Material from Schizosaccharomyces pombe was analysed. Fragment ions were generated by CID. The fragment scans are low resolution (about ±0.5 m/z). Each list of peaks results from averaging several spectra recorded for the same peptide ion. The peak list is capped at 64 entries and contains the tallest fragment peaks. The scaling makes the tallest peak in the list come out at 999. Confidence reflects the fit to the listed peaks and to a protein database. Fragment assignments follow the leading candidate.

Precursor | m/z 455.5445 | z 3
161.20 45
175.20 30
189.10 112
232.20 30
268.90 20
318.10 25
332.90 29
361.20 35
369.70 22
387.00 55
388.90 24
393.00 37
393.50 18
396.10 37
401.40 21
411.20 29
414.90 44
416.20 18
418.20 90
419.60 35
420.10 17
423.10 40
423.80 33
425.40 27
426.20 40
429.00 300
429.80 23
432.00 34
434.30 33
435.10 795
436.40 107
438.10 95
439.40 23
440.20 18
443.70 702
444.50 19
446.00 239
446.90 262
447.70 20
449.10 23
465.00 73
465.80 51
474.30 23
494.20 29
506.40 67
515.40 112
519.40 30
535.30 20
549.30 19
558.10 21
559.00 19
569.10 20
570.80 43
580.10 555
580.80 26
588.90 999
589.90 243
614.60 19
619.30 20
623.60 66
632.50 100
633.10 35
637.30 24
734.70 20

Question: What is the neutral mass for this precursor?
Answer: 1363.612 Da, which is the difference m/z − 1.00728 multiplied by 3.

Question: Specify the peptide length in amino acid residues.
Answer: The peptide is 13 residues long.

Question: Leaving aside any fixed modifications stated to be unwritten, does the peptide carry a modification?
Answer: No modifications to list.

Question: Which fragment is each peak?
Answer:
y1 +R: 175.20
y2 +G: 232.20
y3 +E: 361.20
y4 +G: 418.20
y5 +T: 519.40
y10 2+: 515.40
y11 2+ +F: 588.90
y12 2+ +S: 632.50
b2 +TS: 189.10
b3-H2O: 318.10

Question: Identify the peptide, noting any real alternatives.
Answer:
1) TSFTHTGNTGEGR (firm, 99%)

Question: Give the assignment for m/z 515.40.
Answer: m/z 515.40 is labelled y10 2+, which refers to the last 10 residues (THTGNTGEGR), charge 2+.

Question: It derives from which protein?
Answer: Actin-related protein 2/3 complex subunit 1 (arc1, P78774), residues 297 to 309.

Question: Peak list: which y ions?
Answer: y1, y2, y3, y4, y5, y10, y11 and y12.

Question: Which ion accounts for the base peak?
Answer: m/z 588.90 is y11 2+: the last 11 residues (FTHTGNTGEGR), charge 2+.